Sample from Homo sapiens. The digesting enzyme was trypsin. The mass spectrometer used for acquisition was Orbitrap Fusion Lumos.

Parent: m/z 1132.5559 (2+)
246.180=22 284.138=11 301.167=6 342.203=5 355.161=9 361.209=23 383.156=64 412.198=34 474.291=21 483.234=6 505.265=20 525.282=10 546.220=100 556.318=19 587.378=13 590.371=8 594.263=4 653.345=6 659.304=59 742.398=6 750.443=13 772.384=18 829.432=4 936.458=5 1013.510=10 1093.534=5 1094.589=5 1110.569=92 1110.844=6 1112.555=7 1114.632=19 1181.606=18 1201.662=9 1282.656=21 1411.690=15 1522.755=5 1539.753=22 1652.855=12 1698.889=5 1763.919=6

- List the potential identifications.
  EAPWQIQETAPPSSWPQVGR (very high, 99%)

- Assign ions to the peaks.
    412.198 internal PWQ
  483.234 internal APWQ
  525.282 internal PWQI
  556.318 y5
  594.263 b5-H2O
  742.398 y6
  829.432 y7
  1013.510 y9
  1093.534 y10-NH3
  1110.569 y10
  1181.606 y11
  1282.656 y12
  1411.690 y13
  1539.753 y14
  1652.855 y15

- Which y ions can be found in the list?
  y5, y6, y7, y9, y10, y11, y12, y13, y14 and y15.